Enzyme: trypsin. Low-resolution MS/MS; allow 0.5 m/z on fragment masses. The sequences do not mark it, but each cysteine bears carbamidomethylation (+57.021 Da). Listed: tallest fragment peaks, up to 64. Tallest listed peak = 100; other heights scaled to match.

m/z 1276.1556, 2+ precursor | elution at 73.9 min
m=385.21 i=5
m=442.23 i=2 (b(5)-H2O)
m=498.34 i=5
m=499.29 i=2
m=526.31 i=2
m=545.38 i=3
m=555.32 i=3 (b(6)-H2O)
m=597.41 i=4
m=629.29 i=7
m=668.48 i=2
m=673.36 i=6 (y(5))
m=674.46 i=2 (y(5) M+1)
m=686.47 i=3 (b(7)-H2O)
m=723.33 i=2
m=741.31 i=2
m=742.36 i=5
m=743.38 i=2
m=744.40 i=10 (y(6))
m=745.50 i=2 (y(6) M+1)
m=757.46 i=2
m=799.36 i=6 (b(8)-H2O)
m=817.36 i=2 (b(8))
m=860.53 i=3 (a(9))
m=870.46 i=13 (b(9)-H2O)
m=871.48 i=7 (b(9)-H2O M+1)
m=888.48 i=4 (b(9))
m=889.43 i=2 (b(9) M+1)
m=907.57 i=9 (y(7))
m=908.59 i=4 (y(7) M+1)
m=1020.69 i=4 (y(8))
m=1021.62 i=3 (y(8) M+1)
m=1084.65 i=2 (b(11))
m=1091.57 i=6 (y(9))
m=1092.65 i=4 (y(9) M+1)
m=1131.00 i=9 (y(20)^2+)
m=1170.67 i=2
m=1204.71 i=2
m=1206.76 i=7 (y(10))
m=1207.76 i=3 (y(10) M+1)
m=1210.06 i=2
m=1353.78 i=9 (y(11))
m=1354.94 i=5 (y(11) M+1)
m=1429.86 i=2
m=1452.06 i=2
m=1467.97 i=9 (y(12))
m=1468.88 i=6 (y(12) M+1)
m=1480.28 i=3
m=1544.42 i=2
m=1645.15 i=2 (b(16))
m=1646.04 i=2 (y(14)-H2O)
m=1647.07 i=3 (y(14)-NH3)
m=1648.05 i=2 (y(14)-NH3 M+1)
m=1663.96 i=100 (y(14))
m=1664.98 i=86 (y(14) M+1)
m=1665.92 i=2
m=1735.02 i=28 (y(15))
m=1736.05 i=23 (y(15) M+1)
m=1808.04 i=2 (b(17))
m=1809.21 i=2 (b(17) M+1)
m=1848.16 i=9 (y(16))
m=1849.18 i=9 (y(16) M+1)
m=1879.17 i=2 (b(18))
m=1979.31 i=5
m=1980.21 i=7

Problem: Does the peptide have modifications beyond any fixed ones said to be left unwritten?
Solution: Nope.

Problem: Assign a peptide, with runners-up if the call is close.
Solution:
* GSFPALMLAPVNFDALYAQELQR 99%

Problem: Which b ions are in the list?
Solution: b8, b9, b11, b16, b17 and b18.

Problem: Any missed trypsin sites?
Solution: There are none.

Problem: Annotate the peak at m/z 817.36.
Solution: The peak at m/z 817.36 is b(8): the first 8 residues (GSFPALML), charge 1+.